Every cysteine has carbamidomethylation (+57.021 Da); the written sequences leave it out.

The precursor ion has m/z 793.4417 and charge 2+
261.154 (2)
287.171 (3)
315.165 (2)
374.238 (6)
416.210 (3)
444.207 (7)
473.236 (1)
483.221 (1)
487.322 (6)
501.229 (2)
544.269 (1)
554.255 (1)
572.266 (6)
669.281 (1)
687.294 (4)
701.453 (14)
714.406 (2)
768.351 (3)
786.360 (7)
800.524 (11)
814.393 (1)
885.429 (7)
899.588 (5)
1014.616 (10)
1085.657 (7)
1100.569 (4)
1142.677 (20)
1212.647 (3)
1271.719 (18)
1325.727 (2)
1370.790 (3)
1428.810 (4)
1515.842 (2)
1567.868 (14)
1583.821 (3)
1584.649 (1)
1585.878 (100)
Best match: ASGVEGADVVK(hib)LLNK (0.90)
Formula: C69H120N18O24; Theoretical neutral mass: 1584.8723 Da; Mass error: -2.2 ppm; Share of listed intensity explained: 90%; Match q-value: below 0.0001; Protein: Hexokinase-1 (Hk1, P17710); Protein positions: 233-247; Taxon: Mus musculus; Measured neutral mass: 1584.869 Da
What each peak is:
261.154 (2) y2
287.171 (3) a4
315.165 (2) b4
374.238 (6) y3
416.210 (3) a5
444.207 (7) b5
473.236 (1) a6
483.221 (1) b6-H2O
487.322 (6) y4
501.229 (2) b6
544.269 (1) a7
554.255 (1) b7-H2O
572.266 (6) b7
669.281 (1) b8-H2O
687.294 (4) b8
701.453 (14) y5
714.406 (2) y13++
768.351 (3) b9-H2O
786.360 (7) b9
800.524 (11) y6
814.393 (1) n/a
885.429 (7) b10
899.588 (5) y7
1014.616 (10) y8
1085.657 (7) y9
1100.569 (4) n/a
1142.677 (20) y10
1212.647 (3) b12
1271.719 (18) y11
1325.727 (2) b13
1370.790 (3) y12
1428.810 (4) n/a
1515.842 (2) n/a
1567.868 (14) n/a
1583.821 (3) n/a
1584.649 (1) n/a
1585.878 (100) prec

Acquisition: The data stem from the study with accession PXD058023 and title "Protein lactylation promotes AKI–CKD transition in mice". organism=Mus musculus. Sample details: material: kidney. Digest: trypsin. The data come from timsTOF Pro. Fragment m/z values are singly charged equivalents where a charge could be assigned, and as recorded otherwise.